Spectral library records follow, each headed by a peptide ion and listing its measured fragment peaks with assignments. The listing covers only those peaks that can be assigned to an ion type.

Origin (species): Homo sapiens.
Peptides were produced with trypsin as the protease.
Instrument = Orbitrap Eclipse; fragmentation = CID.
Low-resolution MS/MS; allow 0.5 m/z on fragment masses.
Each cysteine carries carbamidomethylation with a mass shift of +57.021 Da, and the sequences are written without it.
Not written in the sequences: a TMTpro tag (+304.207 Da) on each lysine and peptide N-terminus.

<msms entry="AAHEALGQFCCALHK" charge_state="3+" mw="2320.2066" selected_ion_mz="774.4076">
<MZ>357.2 376.3 392.8 447.4 449.2 451.4 477.8 541.8 546.8 570.4 584.4 588.5 589.4 615.4 620.4 695.5 701.5 712.8 713.5 714.4 784.5 804.9 811.0 867.6 869.6 897.6 932.6 936.0 937.9 954.6 973.6 1082.8 1092.6 1229.7 1239.7 1424.7 1733.9</MZ>
<y>0.14 0.14 0.22 0.12 0.15 0.59 0.14 0.28 0.11 0.09 0.10 0.90 0.08 0.30 0.13 0.21 0.35 0.22 0.24 0.06 0.17 0.15 0.57 0.40 0.17 0.29 0.16 0.40 0.20 0.16 0.15 1.00 0.17 0.08 0.11 0.12 0.10</y>
<assignment>"b(4)++" "b(1)+" "b(5)++" "b(2)+" "b(6)++" "y(1)+" "b(7)++" "b(8)++" "y(6)++" "y(2)-H2O+" "b(3)+" "y(2)+" "y(2)+ isotope" "b(9)++" "y(7)++" "b(10)++ or b(4)-H2O+" "y(3)+" "y(9)++" "b(4)+" "b(4)+ isotope" "b(5)+" "y(11)++" "b(12)++" "b(13)++" "y(12)++ or a(6)+" "b(6)+" "y(5)+" "b(14)++" "y(13)++" "b(7)+" "y(14)++" "b(8)+" "y(6)+" "b(9)+" "y(7)+" "y(9)+" "b(13)+"</assignment>
</msms>
Probability: 99%

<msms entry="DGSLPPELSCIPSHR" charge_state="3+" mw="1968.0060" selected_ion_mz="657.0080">
<MZ>496.3 497.4 546.2 557.3 564.3 600.9 609.4 610.6 637.9 647.0 677.4 678.2 769.4 770.4 774.6 856.4 898.0 969.6 1098.5 1113.6 1195.7</MZ>
<y>0.42 0.03 0.10 0.23 0.12 0.08 0.15 0.04 0.11 0.82 1.00 0.07 0.15 0.03 0.05 0.23 0.08 0.05 0.03 0.03 0.18</y>
<assignment>"y(4)+" "y(4)+ isotope" "b(3)-H2O+" "b(8)++" "b(3)+" "b(9)++" "y(5)+" "y(5)+ isotope" "y(11)-H2O++" "y(11)++" "b(4)+" "b(4)+ isotope" "y(6)+" "y(6)+ isotope" "b(5)+" "y(7)+" "b(14)++" "y(8)+" "y(9)+" "b(8)+" "y(10)+"</assignment>
</msms>
Probability: 99%